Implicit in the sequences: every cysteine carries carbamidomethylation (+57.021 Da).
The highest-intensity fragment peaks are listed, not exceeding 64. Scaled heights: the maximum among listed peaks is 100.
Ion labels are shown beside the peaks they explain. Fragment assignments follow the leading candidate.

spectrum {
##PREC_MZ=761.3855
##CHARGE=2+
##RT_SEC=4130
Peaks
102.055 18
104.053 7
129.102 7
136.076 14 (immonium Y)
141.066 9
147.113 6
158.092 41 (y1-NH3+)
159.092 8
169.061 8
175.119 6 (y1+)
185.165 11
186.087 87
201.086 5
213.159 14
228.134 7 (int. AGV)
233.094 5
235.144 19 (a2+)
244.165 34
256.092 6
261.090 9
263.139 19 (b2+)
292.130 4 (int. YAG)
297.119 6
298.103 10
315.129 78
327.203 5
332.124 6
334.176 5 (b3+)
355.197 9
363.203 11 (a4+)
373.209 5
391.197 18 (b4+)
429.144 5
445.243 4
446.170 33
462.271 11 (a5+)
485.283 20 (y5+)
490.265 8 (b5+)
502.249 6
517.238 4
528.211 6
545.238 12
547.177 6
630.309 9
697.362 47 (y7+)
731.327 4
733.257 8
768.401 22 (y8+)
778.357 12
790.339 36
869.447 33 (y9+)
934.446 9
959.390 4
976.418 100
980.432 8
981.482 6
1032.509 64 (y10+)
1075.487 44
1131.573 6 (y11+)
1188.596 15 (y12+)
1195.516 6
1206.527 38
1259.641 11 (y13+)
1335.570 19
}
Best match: VYAGVYTAPDAPAAR (99%)
Modified residues: none; Molecular formula: C69H104N18O21; Precursor error: -3.9 ppm; Bond coverage: 9 of 14; Measured neutral mass: 1520.756 Da
Probably co-isolated: NAEMVWCQEEPK, 2+, precursor 760.83. Ions: 147.113 = y1+, 186.087 = b2+, 244.165 = y2+, 315.129 = b3+, 373.209 = y3+, 446.170 = b4+, 502.249 = y4+, 545.238 = b5+, 630.309 = y5+, 790.339 = y6+, 976.418 = y7+, 1075.487 = y8+, 1206.527 = y9+, 1335.570 = y10+

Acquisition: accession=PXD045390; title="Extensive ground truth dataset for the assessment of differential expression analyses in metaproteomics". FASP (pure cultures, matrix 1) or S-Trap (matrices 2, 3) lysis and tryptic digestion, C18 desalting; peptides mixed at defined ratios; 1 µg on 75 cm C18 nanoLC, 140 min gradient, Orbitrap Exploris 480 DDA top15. Peptides were produced with trypsin as the protease. Mass spectrometer: Orbitrap Exploris 480. Fragmentation method: HCD.